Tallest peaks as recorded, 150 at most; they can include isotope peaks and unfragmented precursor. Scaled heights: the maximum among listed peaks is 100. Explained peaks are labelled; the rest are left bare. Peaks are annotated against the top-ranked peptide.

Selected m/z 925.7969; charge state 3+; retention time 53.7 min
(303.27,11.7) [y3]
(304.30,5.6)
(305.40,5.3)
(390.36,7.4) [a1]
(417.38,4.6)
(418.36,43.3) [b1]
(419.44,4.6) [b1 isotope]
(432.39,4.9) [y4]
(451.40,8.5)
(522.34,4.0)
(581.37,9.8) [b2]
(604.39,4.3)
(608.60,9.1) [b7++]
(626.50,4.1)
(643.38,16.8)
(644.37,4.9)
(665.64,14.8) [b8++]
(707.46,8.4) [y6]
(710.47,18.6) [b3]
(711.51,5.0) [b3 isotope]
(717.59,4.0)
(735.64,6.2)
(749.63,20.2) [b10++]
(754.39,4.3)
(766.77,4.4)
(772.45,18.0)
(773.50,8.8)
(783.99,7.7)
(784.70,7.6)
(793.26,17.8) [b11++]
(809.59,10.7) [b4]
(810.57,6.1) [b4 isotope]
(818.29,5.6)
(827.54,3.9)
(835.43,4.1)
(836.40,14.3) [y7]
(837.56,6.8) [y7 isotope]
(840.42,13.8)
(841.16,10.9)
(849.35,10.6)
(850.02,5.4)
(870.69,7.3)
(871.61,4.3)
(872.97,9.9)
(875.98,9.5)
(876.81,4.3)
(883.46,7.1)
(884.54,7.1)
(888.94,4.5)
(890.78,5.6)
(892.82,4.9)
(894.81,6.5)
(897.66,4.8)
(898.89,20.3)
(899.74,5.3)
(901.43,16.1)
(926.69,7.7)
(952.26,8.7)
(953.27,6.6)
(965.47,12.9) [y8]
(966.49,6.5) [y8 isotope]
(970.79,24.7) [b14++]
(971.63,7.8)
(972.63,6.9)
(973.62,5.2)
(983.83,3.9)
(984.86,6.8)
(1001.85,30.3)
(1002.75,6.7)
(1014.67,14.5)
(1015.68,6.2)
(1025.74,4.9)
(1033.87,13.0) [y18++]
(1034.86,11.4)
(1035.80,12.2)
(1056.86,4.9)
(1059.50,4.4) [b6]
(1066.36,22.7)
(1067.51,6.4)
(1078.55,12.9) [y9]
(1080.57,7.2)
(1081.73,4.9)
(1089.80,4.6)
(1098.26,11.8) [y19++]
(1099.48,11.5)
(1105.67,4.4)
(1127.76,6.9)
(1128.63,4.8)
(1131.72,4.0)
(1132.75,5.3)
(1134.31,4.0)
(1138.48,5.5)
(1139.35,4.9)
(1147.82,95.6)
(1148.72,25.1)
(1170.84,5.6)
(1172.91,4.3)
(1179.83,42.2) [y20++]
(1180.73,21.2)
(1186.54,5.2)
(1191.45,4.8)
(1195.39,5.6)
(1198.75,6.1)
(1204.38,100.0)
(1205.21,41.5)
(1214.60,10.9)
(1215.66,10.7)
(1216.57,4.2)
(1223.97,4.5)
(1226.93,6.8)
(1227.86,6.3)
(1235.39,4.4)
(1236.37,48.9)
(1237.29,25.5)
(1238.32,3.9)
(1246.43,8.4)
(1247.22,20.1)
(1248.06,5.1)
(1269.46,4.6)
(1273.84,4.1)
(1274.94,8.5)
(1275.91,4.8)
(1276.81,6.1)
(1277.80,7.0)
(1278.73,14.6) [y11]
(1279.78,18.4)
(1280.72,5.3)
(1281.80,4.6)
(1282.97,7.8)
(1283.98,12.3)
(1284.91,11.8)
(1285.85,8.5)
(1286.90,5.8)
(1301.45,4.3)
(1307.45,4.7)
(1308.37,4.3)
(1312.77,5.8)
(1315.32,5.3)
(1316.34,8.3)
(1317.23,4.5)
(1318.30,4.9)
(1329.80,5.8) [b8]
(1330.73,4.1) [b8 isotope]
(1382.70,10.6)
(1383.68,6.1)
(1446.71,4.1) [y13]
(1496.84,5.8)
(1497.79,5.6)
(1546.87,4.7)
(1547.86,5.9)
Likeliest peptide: (itraq8)-IYEVYSRNPASLLEEQM(ox)EGAR (very high)
Mods: an iTRAQ 8-plex tag on the N-terminus and oxidation on M17
Calculated mass: 2774.3852 Da
Share of listed intensity explained: 24%
Cleavages seen: 15 of 20
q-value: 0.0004
Protein: Rho guanine nucleotide exchange factor 11 (Arhgef11, F1LQS9)
Residues whose order the peaks leave open: Y5-S6, P9-A10, Q16-M17, G19-R21

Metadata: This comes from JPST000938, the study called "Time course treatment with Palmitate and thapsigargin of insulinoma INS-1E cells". The biological source of the sample is Rattus rattus. Conditions of this sample: material: INS-1E insulinoma cells; strain: INS-1E. Proteins were proteolysed with trypsin. Instrument: LTQ Orbitrap Velos, CID. Fragment masses are of low resolution, good to about 0.5 m/z.